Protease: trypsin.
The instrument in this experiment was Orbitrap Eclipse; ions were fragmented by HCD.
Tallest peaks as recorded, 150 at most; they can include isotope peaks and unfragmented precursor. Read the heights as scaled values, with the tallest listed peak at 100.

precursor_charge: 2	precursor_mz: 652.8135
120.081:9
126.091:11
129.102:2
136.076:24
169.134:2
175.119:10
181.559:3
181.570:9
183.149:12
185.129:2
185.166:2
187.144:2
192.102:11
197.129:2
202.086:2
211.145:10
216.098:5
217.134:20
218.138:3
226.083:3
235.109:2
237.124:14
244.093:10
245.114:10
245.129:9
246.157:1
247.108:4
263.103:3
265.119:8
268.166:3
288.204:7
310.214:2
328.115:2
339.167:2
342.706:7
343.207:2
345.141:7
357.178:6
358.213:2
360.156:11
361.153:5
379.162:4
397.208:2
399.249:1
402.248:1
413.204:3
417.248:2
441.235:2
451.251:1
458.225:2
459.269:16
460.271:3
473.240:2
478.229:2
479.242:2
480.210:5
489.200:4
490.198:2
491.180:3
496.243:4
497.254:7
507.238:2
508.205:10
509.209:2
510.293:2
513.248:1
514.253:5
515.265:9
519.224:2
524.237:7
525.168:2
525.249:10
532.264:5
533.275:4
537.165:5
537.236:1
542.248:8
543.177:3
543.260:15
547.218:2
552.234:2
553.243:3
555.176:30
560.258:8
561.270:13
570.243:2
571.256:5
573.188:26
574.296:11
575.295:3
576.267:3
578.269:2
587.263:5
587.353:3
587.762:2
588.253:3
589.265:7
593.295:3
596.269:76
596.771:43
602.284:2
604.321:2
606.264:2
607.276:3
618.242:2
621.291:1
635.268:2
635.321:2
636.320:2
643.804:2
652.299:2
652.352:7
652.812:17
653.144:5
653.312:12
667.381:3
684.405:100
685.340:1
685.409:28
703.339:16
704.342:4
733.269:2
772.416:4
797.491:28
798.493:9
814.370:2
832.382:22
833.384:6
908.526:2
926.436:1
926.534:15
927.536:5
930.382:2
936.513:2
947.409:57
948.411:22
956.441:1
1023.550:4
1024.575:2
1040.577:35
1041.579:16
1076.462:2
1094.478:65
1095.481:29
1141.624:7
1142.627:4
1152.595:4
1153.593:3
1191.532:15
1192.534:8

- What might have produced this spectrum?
  LPFDEEDGNIR, 99%

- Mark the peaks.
  175.119 y(1) +R, 288.204 y(2) +I, 402.248 y(3) +N, 459.269 y(4) +G, 574.296 y(5) +D, 703.339 y(6) +E, 832.382 y(7) +E, 947.409 y(8) +D, 1094.478 y(9) +F, 1191.532 y(10) +P, 596.269 y(10)(2+), 211.145 b(2) +LP, 358.213 b(3) +F, 473.240 b(4) +D, 602.284 b(5) +E, 814.370 y(7)-H2O, 930.382 y(8)-NH3, 1076.462 y(9)-H2O, 587.263 y(10)-H2O(2+), 183.149 a(2), 643.804 prec-H2O(2+), 652.812 prec(2+), 360.156 internal PFD, 489.200 internal PFDE, 618.242 internal PFDEE, 733.269 internal PFDEED, 120.081 F immonium, 460.271 y(4) M+1, 575.295 y(5) M+1, 587.762 y(10)-H2O(2+) M+1, 596.771 y(10)(2+) M+1, 653.312 prec(2+) M+1, 704.342 y(6) M+1, 833.384 y(7) M+1, 948.411 y(8) M+1, 1095.481 y(9) M+1, 1192.534 y(10) M+1